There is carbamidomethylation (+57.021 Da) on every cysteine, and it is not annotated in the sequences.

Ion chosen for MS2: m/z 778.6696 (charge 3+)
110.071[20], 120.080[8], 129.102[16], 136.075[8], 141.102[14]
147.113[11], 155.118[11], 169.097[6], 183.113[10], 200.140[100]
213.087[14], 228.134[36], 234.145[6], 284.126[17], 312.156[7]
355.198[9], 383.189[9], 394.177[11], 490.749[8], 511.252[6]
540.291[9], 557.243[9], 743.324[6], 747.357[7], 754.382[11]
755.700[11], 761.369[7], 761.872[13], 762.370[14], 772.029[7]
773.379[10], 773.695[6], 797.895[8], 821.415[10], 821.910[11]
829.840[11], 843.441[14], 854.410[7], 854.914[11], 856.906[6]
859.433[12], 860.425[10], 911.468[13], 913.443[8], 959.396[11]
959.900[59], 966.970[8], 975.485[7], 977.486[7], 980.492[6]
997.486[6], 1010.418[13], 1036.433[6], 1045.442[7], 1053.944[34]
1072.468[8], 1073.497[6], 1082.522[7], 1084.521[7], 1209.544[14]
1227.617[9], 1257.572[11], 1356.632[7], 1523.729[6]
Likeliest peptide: NISTPYSCAMHLSEWYCSK [near certain]
Monoisotopic mass: 2332.9915 Da | Backbone bonds with an ion: 12 of 18 | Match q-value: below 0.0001 | Precursor neutral mass: 2332.987 Da
Peak assignments: 147.113 is y1+, 234.145 is y2+, 394.177 is y3+, 557.243 is y4+, 743.324 is y5+, 959.396 is y7+, 1072.468 is y8+, 1209.544 is y9+, 829.840 is y13++, 959.900 is y15++, 1010.418 is y16++, 1053.944 is y17++, 228.134 is b2+, 129.102 is y1-H2O+, 1045.442 is y17-NH3++, 200.140 is a2+, 110.071 is imm. H, 136.075 is imm. Y

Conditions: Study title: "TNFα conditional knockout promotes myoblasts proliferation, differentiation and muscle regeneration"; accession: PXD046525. Sample species: Mus musculus. The study asks how loss of TNFα in muscle affects myoblast differentiation and which proteins in the TNFα pathway change. Primary myoblasts from floxed control and TNFα conditional knockout mice were differentiated for 2 days, and their nuclear and cytoplasmic proteins were profiled separately. The sample: material: primary myoblasts; genotype: floxed control (Tnf flox); time: 2 days differentiation; extract: nuclear protein fraction. Proteins were digested with trypsin. The peptide ions were fragmented by HCD; the mass spectrometer was Orbitrap Exploris 480.